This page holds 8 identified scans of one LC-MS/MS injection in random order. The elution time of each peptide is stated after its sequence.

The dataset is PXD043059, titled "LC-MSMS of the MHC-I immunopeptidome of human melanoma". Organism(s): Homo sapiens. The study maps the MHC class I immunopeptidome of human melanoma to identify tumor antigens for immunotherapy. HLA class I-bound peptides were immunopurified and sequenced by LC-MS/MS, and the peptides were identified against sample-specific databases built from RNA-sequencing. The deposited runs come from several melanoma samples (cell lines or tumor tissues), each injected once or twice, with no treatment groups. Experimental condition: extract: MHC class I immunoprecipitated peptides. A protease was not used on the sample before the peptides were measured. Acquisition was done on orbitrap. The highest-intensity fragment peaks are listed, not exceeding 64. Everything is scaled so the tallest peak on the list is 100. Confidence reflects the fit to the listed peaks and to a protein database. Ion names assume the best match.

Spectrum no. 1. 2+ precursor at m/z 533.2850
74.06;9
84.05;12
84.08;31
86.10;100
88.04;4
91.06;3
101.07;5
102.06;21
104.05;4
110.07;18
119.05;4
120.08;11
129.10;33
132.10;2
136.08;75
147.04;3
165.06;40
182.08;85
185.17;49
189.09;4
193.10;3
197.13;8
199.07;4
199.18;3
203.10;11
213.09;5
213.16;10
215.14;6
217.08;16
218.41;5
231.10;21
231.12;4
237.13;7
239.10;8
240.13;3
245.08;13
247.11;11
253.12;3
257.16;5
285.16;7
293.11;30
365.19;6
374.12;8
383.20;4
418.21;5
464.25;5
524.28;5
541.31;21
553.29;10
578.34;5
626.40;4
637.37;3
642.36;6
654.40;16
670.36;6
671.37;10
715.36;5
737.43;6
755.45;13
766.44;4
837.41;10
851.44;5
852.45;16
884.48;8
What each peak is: y1 at 182.08 | b2 at 257.16 | b5 at 541.31 | b6 at 654.40 | b7 at 755.45 | b8 at 884.48 | y2-H2O at 293.11 | b2-NH3 at 240.13 | b6-NH3 at 637.37 | b7-H2O at 737.43 | a6 at 626.40 | precursor-H2O++ at 524.28 | internal IT-H2O at 197.13 | internal TE-CO at 203.10 | internal TE-H2O at 213.09 | internal IT at 215.14 | internal TE at 231.10 | internal NGI at 285.16 | imm(T) at 74.06 | imm(E-H2O) at 84.05 | imm(K-NH3) at 84.08 | imm(L/I) at 86.10 | imm(Q) at 101.07 | imm(E) at 102.06 | imm(Y) at 136.08
Best match: KQNGIITEY, probability 99%
RT (min): 52.5

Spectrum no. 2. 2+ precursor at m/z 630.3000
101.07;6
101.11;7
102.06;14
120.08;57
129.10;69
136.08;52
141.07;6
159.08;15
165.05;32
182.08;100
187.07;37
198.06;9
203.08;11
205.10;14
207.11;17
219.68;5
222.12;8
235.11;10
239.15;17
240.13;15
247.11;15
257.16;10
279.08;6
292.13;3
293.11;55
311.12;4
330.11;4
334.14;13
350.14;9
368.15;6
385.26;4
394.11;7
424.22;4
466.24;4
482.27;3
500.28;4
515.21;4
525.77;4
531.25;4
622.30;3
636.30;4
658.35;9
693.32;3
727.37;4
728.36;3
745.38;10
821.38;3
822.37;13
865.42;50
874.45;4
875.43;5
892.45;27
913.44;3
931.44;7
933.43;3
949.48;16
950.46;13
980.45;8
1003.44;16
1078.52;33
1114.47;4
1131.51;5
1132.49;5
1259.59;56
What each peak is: y1 at 182.08 | y2 at 311.12 | y3 at 368.15 | y4 at 515.21 | y9 at 1003.44 | y10 at 1131.51 | b2 at 257.16 | b3 at 385.26 | b4 at 500.28 | b6 at 658.35 | b7 at 745.38 | b8 at 892.45 | b9 at 949.48 | b10 at 1078.52 | y2-H2O at 293.11 | y3-H2O at 350.14 | y10-NH3 at 1114.47 | b2-H2O at 239.15 | b2-NH3 at 240.13 | b4-H2O at 482.27 | b7-H2O at 727.37 | b7-NH3 at 728.36 | b8-H2O at 874.45 | b8-NH3 at 875.43 | b9-H2O++ at 466.24 | b10-NH3++ at 531.25 | a1 at 101.11 | precursor at 1259.59 | internal GT-H2O at 141.07 | internal GT at 159.08 | internal GE at 187.07 | internal FG at 205.10 | internal SF-CO at 207.11 | internal SF at 235.11 | internal SFG at 292.13 | internal FGE at 334.14 | imm(Q) at 101.07 | imm(E) at 102.06 | imm(F) at 120.08 | imm(Y) at 136.08
Best match: KQKDGTSFGEY, probability 99%
RT (min): 37.0

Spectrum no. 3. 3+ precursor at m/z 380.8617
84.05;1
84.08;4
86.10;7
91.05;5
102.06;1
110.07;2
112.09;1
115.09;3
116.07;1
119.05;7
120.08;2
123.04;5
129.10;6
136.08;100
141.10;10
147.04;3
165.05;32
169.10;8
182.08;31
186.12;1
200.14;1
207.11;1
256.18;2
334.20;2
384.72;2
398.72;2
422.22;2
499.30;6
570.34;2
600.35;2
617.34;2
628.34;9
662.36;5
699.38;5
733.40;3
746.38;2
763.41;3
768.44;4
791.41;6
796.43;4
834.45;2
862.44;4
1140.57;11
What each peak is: y1 at 182.08 | b2 at 256.18 | b4 at 499.30 | b5 at 628.34 | b7 at 796.43 | b7++ at 398.72 | a5 at 600.35 | a7 at 768.44 | precursor at 1140.57 | internal PA-CO at 141.10 | internal PA at 169.10 | imm(E-H2O) at 84.05 | imm(K-NH3) at 84.08 | imm(E) at 102.06 | imm(R-NH3) at 112.09 | imm(Y) at 136.08
Best match: RVKDEPAYY, probability 99%
RT (min): 35.1

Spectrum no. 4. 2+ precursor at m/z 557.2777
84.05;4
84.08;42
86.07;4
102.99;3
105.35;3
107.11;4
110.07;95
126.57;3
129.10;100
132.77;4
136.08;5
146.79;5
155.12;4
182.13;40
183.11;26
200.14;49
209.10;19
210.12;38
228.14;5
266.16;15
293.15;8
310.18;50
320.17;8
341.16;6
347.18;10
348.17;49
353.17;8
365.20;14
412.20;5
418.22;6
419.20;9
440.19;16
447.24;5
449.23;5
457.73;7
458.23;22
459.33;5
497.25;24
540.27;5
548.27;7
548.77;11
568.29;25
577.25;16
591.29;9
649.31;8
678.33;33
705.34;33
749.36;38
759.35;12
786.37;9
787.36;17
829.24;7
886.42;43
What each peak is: y2 at 310.18 | y3 at 447.24 | y5 at 591.29 | y6 at 678.33 | y7 at 749.36 | y8 at 886.42 | b2 at 228.14 | b3 at 365.20 | y2-NH3 at 293.15 | b2-H2O at 210.12 | b3-H2O at 347.18 | b3-NH3 at 348.17 | b4-H2O at 418.22 | b4-NH3 at 419.20 | b7-H2O at 649.31 | b8-H2O at 786.37 | b8-NH3 at 787.36 | b9-H2O++ at 457.73 | b9-NH3++ at 458.23 | a2 at 200.14 | precursor-H2O++ at 548.27 | precursor-NH3++ at 548.77 | internal HA at 209.10 | internal HK at 266.16 | imm(Q-NH3) at 84.05 | imm(K-NH3) at 84.08 | imm(H) at 110.07 | imm(Y) at 136.08
Best match: QVHASSGHKY, probability 99%
RT (min): 11.7

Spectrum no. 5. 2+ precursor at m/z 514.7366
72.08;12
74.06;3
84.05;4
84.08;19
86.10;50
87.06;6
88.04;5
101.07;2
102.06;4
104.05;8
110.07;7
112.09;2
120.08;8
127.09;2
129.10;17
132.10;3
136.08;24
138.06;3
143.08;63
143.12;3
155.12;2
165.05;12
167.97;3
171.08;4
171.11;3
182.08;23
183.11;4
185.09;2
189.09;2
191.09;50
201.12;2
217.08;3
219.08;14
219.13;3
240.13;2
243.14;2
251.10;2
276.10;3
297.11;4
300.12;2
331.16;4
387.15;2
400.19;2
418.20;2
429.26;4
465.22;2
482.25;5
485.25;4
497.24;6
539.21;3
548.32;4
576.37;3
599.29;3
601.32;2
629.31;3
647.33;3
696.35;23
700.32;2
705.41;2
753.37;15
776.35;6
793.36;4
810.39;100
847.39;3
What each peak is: y1 at 182.08 | y3 at 485.25 | y4 at 599.29 | y5 at 696.35 | y6 at 753.37 | y7 at 810.39 | b2 at 219.08 | b3 at 276.10 | b7 at 700.32 | b8 at 847.39 | y7-NH3 at 793.36 | a2 at 191.09 | imm(N) at 87.06 | imm(M) at 104.05 | imm(R-NH3) at 112.09 | imm(F) at 120.08 | imm(Y) at 136.08
Best match: SMGGPNRFY, probability 99%
RT (min): 52.2

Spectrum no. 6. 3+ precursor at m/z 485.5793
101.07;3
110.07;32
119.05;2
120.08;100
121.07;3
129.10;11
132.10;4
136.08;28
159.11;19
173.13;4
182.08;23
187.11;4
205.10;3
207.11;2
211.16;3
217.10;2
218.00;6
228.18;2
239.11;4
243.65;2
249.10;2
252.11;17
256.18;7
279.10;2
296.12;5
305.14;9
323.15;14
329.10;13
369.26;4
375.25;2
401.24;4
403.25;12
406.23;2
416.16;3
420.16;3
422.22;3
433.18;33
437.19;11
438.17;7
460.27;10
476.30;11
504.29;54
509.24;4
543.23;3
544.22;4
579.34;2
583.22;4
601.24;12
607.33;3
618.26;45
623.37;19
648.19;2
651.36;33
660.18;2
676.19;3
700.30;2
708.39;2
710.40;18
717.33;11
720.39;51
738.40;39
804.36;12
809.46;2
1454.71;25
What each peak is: y1 at 182.08 | y2 at 296.12 | y3 at 433.18 | y5 at 618.26 | y6 at 717.33 | y7 at 804.36 | b2 at 256.18 | b3 at 403.25 | b4 at 504.29 | b5 at 651.36 | b6 at 738.40 | y2-NH3 at 279.10 | y3-NH3 at 416.16 | y4-H2O at 543.23 | y4-NH3 at 544.22 | y5-NH3 at 601.24 | y6-NH3 at 700.30 | b2-NH3++ at 120.08 | b4-H2O++ at 243.65 | b6-H2O at 720.39 | a2 at 228.18 | a3 at 375.25 | a4 at 476.30 | a5 at 623.37 | a6 at 710.40 | precursor at 1454.71 | internal SV-CO at 159.11 | internal SV at 187.11 | internal HN at 252.11 | internal GQH at 323.15 | internal GQHN at 437.19 | imm(Q) at 101.07 | imm(H) at 110.07 | imm(Y) at 136.08
Best match: RVFTFSVGQHNY, probability 99%
RT (min): 65.1

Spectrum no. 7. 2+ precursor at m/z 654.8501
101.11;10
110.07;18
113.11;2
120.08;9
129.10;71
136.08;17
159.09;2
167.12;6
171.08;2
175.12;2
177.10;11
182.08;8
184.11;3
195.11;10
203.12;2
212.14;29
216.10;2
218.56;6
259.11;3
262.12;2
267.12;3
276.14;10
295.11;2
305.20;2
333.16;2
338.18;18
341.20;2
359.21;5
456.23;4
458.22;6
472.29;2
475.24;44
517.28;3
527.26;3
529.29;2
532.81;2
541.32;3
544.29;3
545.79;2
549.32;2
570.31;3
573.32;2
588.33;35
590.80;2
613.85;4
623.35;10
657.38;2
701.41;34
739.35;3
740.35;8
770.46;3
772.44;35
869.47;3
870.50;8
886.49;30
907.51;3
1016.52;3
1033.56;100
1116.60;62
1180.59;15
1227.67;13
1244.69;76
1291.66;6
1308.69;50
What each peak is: y1 at 182.08 | y2 at 338.18 | y3 at 475.24 | y4 at 588.33 | y5 at 701.41 | y6 at 772.44 | y7 at 886.49 | y8 at 1033.56 | y8++ at 517.28 | y9 at 1180.59 | y9++ at 590.80 | b2 at 276.14 | y3-NH3 at 458.22 | y4-H2O at 570.31 | y7-NH3 at 869.47 | y8-NH3 at 1016.52 | y9-CH4SO at 1116.60 | b2-CH4SO at 212.14 | b2-NH3 at 259.11 | b3-CH4SO at 359.21 | b7-CH4SO at 770.46 | a1 at 101.11 | precursor at 1308.69 | internal FN at 262.12 | internal M(ox)F-CO at 267.12 | internal M(ox)F at 295.11 | internal FNA at 333.16 | imm(H) at 110.07 | imm(F) at 120.08 | imm(Y) at 136.08
Best match: KM(ox)FNALIHRY, probability 99%
RT (min): 47.4

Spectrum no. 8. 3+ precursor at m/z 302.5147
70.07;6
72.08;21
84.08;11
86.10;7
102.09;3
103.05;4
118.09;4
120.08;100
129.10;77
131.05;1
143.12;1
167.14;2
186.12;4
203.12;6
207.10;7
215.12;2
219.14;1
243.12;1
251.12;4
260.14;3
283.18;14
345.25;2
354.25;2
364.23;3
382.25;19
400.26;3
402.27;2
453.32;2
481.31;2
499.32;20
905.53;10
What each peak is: y1 at 118.09 | y3 at 345.25 | y4 at 402.27 | y5 at 499.32 | a2 at 251.12 | precursor at 905.53 | internal GK at 186.12 | internal MK at 260.14 | internal KPG at 283.18 | internal PGKV at 382.25 | imm(P) at 70.07 | imm(V) at 72.08 | imm(K-NH3) at 84.08 | imm(F) at 120.08
Best match: FMKPGKVV, probability 99%
RT (min): 43.1